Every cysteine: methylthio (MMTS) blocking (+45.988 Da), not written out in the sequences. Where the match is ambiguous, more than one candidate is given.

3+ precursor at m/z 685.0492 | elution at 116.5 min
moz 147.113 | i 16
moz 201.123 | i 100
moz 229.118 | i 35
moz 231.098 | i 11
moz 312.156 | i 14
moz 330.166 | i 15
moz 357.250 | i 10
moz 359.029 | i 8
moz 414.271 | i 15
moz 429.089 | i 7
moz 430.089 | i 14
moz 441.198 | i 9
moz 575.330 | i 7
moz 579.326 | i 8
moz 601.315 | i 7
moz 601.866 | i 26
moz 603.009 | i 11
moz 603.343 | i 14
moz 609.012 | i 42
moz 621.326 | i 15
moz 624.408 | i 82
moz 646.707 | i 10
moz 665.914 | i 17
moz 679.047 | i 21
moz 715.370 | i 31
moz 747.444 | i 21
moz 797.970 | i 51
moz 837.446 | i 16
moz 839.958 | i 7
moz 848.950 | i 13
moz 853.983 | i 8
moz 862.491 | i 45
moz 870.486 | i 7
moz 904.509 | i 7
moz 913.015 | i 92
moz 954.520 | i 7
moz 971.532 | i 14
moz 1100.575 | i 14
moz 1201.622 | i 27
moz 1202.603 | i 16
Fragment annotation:
- 147.113: y1
- 201.123: a2
- 229.118: b2
- 231.098: int TE
- 312.156: b3-H2O
- 330.166: b3
- 357.250: y3
- 414.271: y4
- 441.198: b4-H2O
- 575.330: y15+++
- 579.326: int PRPLD
- 601.315: b10++
- 601.866: y11++
- 609.012: y16+++
- 624.408: y6
- 646.707: y17+++
- 665.914: y12++
- 679.047: prec-H2O+++
- 715.370: b12++
- 747.444: y13++
- 797.970: y14++
- 848.950: b15++
- 853.983: y15-NH3++
- 862.491: y15++
- 904.509: y16-NH3++
- 913.015: y16++
- 1201.622: b10
Putative IDs:
1) DLTETYKPRPLDPLGPLK, secure
Molecular formula: C94H153N23O28
Intensity explained: 83%
Bond coverage: 12 of 17
Measured neutral mass: 2052.126 Da
Residues the ladder does not order: P8-P10, L11-D12, P13-L14, P16-L17

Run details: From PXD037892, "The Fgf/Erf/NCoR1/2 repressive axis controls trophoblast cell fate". Sample: Mus musculus. Sample details: strain: TSGFP trophoblast stem cell line; material: trophoblast stem cells; genotype: Tbl1x-3xFlag overexpression; treatment: PD0325901; dose: 3 µM; extract: anti-FLAG co-immunoprecipitation of nuclear extract, on-bead digest; method: Orbitrap Fusion Lumos. enzyme=trypsin. Fragment ions were generated by HCD.